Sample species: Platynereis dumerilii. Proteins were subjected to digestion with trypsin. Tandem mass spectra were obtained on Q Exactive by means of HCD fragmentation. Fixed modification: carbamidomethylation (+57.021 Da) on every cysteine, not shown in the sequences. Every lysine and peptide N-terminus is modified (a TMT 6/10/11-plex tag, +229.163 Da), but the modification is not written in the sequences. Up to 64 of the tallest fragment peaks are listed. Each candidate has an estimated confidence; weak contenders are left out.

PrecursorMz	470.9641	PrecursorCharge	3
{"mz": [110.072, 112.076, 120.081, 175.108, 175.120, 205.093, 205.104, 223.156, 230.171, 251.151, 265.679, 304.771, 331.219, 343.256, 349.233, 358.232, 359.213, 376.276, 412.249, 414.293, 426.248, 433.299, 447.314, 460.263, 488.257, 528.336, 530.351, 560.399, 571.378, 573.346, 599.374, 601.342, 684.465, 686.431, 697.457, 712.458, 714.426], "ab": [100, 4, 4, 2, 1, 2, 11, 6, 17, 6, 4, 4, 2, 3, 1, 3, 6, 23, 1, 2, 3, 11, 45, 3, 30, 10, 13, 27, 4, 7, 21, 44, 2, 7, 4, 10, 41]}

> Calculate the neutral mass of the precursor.
Result 1409.870 Da; calc: (m/z − 1.00728) × 3.

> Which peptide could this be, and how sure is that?
* EELLHLAK	0.99

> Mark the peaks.
imm. H (110.072); y2 (447.314); b3 (601.342); b4 (714.426); b2 (488.257); y3 (560.399); y1 (376.276); cleaved tag (230.171); a3 (573.346); a4 (686.431); int(LH-CO) (223.156); b1 (359.213); int(LH) (251.151); y4 (697.457); a2 (460.263); b5++ (426.248); a1 (331.219); y4++ (349.233)

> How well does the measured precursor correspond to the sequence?
Using the theoretical m/z of 470.9622, one obtains an error of +4.0 ppm.